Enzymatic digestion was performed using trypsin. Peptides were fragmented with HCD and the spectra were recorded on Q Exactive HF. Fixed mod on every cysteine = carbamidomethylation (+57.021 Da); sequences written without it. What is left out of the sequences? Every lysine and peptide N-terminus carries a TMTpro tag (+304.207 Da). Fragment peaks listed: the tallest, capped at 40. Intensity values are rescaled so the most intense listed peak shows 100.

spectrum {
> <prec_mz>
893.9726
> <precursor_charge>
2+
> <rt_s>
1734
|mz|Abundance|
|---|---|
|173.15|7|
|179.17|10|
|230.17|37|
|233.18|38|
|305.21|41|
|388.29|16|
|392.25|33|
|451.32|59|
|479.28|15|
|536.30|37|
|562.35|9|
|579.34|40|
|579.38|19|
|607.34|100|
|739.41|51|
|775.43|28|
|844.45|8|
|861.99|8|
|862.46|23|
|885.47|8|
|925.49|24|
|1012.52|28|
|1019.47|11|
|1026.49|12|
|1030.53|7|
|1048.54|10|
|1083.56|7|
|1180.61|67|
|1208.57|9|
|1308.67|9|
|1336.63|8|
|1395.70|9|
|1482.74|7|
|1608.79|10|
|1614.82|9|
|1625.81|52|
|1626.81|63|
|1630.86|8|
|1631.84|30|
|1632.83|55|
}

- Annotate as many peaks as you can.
  451.32 y1 | 579.38 y2 | 739.41 y3 | 925.49 y4 | 1012.52 y5 | 1083.56 y6 | 1180.61 y7 | 1308.67 y9 | 1395.70 y10 | 392.25 b1 | 479.28 b2 | 536.30 b3 | 607.34 b4 | 775.43 b6 | 862.46 b7 | 1048.54 b8 | 1208.57 b9 | 1336.63 b10 | 562.35 y2-NH3 | 844.45 b7-H2O | 1030.53 b8-H2O | 579.34 a4 | 305.21 intact tag

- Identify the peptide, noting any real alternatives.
  SSGAPASWCQK
Posterior probability: 0.99